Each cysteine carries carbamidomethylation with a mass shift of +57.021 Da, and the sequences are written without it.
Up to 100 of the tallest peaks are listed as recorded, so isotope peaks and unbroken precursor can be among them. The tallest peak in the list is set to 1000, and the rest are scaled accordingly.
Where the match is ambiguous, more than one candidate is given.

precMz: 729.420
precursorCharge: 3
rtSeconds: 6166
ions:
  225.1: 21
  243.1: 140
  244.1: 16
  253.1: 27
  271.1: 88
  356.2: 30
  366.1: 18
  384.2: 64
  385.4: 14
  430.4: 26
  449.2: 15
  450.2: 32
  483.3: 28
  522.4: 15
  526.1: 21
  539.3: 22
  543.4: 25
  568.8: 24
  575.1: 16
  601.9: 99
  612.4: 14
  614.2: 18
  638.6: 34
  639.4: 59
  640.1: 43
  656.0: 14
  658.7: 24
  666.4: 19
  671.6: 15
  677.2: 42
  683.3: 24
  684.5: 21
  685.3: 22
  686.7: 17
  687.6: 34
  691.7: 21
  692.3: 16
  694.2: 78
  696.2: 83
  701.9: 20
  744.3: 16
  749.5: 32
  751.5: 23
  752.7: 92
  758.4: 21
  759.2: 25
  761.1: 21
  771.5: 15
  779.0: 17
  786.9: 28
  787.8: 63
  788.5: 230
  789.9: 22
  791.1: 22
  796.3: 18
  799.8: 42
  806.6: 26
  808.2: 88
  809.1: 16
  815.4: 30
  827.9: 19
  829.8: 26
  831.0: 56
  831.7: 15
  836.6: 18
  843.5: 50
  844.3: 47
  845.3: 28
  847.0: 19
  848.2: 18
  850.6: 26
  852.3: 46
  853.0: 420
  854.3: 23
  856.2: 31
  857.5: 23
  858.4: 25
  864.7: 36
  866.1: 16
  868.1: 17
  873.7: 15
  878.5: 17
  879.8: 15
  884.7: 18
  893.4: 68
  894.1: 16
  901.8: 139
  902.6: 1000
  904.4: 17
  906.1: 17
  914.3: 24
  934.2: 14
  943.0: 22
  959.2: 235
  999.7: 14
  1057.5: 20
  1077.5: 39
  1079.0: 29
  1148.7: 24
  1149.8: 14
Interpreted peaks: y5 at 543.4 | y8 at 857.5 | y10 at 1077.5 | y10 2+ at 539.3 | y13 2+ at 696.2 | y14 2+ at 752.7 | y16 2+ at 853.0 | y17 2+ at 901.8 | y17 3+ at 601.9 | b2 at 271.1 | b3 at 384.2 | b4 at 483.3 | b6 at 683.3 | b14 2+ at 758.4 | b17 2+ at 943.0 | b2-H2O at 253.1 | a2 at 243.1 | a3 at 356.2 | b3 isotope at 385.4
Proposed sequence: [+42.0106]-DLIVEAINKAGYEGKIKIGL
Estimated confidence: 0.75

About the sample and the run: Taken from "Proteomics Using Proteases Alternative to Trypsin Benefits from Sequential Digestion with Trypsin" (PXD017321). Species of origin: Schizosaccharomyces pombe OY26. Recorded for this sample: strain: oy26; material: whole cell lysate; extract: in-gel digest with AspN. The digesting enzyme was Asp-N. The instrument in this experiment was LTQ Orbitrap Elite; ions were fragmented by CID. Fragments were measured at unit resolution, so match them within 0.5 m/z.